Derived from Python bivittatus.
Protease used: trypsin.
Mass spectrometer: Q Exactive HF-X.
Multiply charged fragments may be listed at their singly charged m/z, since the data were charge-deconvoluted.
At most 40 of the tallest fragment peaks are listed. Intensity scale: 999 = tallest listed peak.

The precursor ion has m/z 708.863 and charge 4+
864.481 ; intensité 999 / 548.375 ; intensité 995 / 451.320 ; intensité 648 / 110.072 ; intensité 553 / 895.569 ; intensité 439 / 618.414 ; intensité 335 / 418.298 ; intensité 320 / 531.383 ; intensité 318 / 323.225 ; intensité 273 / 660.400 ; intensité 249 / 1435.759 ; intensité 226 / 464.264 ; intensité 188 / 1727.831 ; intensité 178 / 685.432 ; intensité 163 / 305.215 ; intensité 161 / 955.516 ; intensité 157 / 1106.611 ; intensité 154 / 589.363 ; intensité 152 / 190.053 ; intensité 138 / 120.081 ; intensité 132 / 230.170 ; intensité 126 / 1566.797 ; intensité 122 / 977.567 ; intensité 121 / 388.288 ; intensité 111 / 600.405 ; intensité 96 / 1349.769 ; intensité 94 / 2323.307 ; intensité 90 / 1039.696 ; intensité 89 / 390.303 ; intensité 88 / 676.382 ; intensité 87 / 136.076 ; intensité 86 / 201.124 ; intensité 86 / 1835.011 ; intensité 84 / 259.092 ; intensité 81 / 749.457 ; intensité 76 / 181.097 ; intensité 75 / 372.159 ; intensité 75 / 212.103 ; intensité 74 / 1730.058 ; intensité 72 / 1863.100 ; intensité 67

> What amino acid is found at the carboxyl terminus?
Lysine, i.e. K.

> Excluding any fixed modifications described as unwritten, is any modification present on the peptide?
Yes. Modification(s): a TMTpro tag on the N-terminus, carbamidomethylation on C8, carbamidomethylation on C11 and a TMTpro tag on K18.

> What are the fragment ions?
451.320 is y1 +K[+304.2071], 548.375 is y2 +P, 685.432 is y3 +H, 895.569 is y5 +PI, 1435.759 is y9, 1566.797 is y10 +M, 418.298 is b1 +[+304.2071]-L, 531.383 is b2 +L, 618.414 is b3 +S, 749.457 is b4 +M, 864.481 is b5 +D, 977.567 is b6 +I, 1106.611 is b7 +E, 600.405 is b3-H2O, 390.303 is a1, 201.124 is int. LS, 110.072 is immonium H, 305.215 is tag ion

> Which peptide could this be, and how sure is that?
[+304.2071]-LLSMDIEC[+57.0215]MGC[+57.0215]WHPIHPK[+304.2071], 0.99

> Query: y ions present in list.
y1, y2, y3, y5, y9 and y10.

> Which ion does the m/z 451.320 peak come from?
What appears at m/z 451.320 is y1, namely the last residue (K), charge 1+.